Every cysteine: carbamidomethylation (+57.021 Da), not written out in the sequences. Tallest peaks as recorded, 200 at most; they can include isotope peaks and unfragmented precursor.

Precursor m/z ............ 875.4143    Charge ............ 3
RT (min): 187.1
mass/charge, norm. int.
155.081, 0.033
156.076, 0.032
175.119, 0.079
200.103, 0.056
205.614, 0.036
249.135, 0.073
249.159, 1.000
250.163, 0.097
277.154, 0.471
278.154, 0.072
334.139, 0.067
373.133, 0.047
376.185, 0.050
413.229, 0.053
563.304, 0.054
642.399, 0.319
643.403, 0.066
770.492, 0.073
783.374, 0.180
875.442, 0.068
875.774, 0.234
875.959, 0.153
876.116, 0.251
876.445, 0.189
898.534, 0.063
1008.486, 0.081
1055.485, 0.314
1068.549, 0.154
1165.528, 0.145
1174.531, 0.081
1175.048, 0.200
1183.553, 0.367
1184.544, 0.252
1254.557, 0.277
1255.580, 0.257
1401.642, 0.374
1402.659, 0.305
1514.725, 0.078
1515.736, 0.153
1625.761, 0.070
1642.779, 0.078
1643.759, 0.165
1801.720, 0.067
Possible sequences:
1) YLFDASDVAQLFAGAGSQGPSETRH, 90%
Modifications: none
Chemical formula: C115H170N32O39
Calculated mass: 2623.2303 Da
Mass error: -3.5 ppm
Intensity explained: 53%
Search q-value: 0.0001
From protein: 33 kDa chaperonin (hslO, Q9HTZ6)
Observed mass: 2623.221 Da
Peak identities:
- y1, 156.076
- y3, 413.229
- y7, 783.374
- y10, 1055.485
- y12, 1183.553
- y13, 1254.557
- y14, 1401.642
- y15, 1514.725
- y16, 1642.779
- y23²⁺, 1174.531
- b2, 277.154
- y12-H2O, 1165.528
- y16-NH3, 1625.761
- a2, 249.159
- internal GP, 155.081
- internal AQ, 200.103
- internal FDA, 334.139
- internal LFD, 376.185
- a2 isotope, 250.163

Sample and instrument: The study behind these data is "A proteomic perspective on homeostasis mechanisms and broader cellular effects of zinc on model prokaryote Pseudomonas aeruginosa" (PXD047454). Species of origin: Pseudomonas aeruginosa PAO1. The sample: material: cells; medium: M9 minimal medium; time: 16 h (mid-log phase). Proteins were subjected to digestion with trypsin. These spectra were measured on Q Exactive.